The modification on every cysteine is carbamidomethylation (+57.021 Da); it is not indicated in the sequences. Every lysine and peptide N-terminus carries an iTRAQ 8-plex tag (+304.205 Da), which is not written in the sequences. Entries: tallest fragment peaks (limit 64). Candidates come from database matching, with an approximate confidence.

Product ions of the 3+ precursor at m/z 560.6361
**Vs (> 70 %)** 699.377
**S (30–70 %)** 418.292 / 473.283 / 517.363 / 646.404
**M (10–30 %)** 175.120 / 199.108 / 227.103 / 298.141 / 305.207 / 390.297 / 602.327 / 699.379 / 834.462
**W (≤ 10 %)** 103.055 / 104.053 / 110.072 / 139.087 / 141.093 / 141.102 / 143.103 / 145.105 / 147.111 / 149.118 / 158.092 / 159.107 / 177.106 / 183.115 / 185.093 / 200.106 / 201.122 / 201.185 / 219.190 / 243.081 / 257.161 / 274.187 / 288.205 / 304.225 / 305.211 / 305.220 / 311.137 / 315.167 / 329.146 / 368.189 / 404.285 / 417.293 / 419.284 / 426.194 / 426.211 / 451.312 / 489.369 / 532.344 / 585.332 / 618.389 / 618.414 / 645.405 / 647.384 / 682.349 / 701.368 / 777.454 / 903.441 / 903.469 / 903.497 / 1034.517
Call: LVEMGFPEAQVR
Match probability: 0.99
Also possible: n/a
Modifications: only the fixed ones
Calculated mass: 1678.9019 Da
Precursor error: -9.2 ppm
Intensity explained: 58%
Bond coverage: 10 of 11
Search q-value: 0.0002
Order taken from the database: A9-Q10
Fragment assignments:
immonium M 104.053
y1-NH3 158.092
y1 175.120
int. PE-CO 199.108
int. PE 227.103
y2-NH3 257.161
y2 274.187
int. PEA 298.141
whole tag 305.211
int. EAQ-H2O 311.137
int. EAQ 329.146
a1 390.297
b1 418.292
y4 473.283
a2 489.369
b2 517.363
y5 602.327
a3 618.414
b3 646.404
y6-NH3 682.349
y6 699.379
b4 777.454
b5 834.462
y8 903.469
y9 1034.517

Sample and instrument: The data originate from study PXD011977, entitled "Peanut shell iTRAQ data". Taxon: Arachis hypogaea. Conditions of this sample: run type: fraction series; material: shell; extract: high-pH reversed-phase peptide fraction; itraq channels: mixed treatment conditions. enzyme=trypsin. The experiment used TripleTOF 5600 as its mass spectrometer.